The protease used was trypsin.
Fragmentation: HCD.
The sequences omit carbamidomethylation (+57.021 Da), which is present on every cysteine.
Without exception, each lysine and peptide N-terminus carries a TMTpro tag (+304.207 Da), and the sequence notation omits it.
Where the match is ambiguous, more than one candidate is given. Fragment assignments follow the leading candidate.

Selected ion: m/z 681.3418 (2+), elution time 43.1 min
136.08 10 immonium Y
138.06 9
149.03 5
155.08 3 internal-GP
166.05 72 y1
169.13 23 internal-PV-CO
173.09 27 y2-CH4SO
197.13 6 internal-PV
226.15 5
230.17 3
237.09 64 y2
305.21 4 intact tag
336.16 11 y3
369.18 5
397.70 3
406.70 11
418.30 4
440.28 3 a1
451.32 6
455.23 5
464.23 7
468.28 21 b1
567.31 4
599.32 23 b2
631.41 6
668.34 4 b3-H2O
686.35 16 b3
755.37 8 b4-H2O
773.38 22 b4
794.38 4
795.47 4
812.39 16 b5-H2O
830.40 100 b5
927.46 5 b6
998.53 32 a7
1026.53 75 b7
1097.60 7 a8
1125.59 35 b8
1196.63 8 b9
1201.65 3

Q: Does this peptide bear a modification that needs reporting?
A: Yes (oxidation on M10).

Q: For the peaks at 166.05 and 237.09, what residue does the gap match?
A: The gap amounts to 71.04; the matching residue is alanine (A) at residue mass 71.04.

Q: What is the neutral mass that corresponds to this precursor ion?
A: (m/z − 1.00728) × 2 = 1360.669 Da.

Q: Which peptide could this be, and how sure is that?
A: YMSSGPVVAM(ox)
Confidence: 99%
Next best: none